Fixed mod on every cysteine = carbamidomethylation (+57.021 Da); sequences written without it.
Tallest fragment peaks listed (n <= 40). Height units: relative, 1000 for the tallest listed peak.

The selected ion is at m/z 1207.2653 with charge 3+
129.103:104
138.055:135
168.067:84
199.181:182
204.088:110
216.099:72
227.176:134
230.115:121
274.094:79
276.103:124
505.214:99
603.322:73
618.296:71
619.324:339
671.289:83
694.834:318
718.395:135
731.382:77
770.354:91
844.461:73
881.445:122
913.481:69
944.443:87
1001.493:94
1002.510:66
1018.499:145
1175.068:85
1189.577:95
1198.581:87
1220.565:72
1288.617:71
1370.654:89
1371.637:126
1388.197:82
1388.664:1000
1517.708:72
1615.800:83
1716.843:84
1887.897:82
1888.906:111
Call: LITQM(ox)QLSLAESEASLGNTNIPASDHYVGPNGFK with an M+1 precursor
Confidence in the match: tentative, 45%
Alternatives: LITQM(ox)QLSLAESEASLGN(deam)TNIPASDHYVGPNGFK, tentative, 40%
Protein's organism: Homo sapiens | Precursor neutral mass: 3618.774 Da (M+1 peak)
Peaks accounted for (best match): 129.103 [y1-H2O] | 199.181 [a2] | 216.099 [int(NT)] | 227.176 [b2] | 230.115 [int(TQ)] | 276.103 [int(QM(ox))] | 603.322 [b5] | 619.324 [y6] | 694.834 [y13^2] | 718.395 [y7] | 731.382 [b6] | 844.461 [b7] | 881.445 [y8] | 913.481 [b8-H2O] | 944.443 [y18^2] | 1001.493 [y9-NH3] | 1018.499 [y9] | 1220.565 [y11] | 1370.654 [y13-H2O] | 1371.637 [y13-NH3] | 1388.664 [y13] | 1615.800 [y15] | 1716.843 [y16] | 1887.897 [y18] | 1888.906 [y18 M+1]

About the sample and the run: The biological material was derived from Homo sapiens. Recorded for this sample: material: integrin adhesion complexes from keratinocytes; time: 72 h culture; extract: DTBP-crosslinked integrin adhesion complex isolation, in-gel trypsin digestion. Enzymatic digestion was performed using trypsin. Data acquired on Q Exactive HF.